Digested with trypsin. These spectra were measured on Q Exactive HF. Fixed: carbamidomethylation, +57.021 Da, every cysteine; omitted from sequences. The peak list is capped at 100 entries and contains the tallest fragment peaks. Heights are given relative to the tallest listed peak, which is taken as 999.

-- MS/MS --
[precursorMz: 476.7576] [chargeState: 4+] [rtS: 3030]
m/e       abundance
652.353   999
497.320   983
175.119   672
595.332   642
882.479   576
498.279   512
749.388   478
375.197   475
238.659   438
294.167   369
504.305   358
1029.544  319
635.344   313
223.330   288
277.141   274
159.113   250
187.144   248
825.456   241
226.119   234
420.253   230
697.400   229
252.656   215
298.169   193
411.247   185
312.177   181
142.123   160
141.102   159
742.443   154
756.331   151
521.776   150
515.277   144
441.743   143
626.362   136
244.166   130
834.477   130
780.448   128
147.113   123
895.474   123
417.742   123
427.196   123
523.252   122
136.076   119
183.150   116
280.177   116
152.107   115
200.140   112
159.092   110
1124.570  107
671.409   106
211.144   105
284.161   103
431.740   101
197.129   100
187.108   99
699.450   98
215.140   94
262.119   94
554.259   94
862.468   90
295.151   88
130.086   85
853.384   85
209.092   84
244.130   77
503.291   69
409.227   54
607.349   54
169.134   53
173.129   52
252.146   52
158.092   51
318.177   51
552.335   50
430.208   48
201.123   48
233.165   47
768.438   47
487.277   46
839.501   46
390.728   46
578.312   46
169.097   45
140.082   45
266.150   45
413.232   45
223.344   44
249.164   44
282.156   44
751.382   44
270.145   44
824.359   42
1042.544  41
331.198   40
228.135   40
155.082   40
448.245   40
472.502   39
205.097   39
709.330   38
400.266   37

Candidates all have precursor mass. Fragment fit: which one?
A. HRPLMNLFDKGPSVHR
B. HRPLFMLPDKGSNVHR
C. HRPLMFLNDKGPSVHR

Answer: A

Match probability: 0.99
Peaks accounted for:
  155.082 int GP
  158.092 y(1)-NH3
  175.119 y(1)
  183.150 int PL-CO
  187.108 b(3)-H2O++
  200.140 int NL-CO
  211.144 int PL
  228.135 int NL
  244.130 int DK
  252.656 b(4)++
  266.150 int PSV-H2O
  277.141 b(2)-NH3
  284.161 int PSV
  294.167 b(2)
  295.151 y(2)-NH3
  298.169 y(5)++
  312.177 y(2)
  318.177 b(5)++
  375.197 b(6)++
  390.728 y(7)++
  411.247 y(3)
  431.740 b(7)++
  448.245 y(8)++
  472.502 parent-NH3++++
  487.277 b(4)-NH3
  498.279 y(4)
  504.305 b(4)
  521.776 y(9)++
  578.312 y(10)++
  595.332 y(5)
  607.349 a(5)
  635.344 b(5)
  652.353 y(6)
  749.388 b(6)
  780.448 y(7)
  834.477 a(7)
  862.468 b(7)
  895.474 y(8)
  1042.544 y(9)
  1124.570 b(9)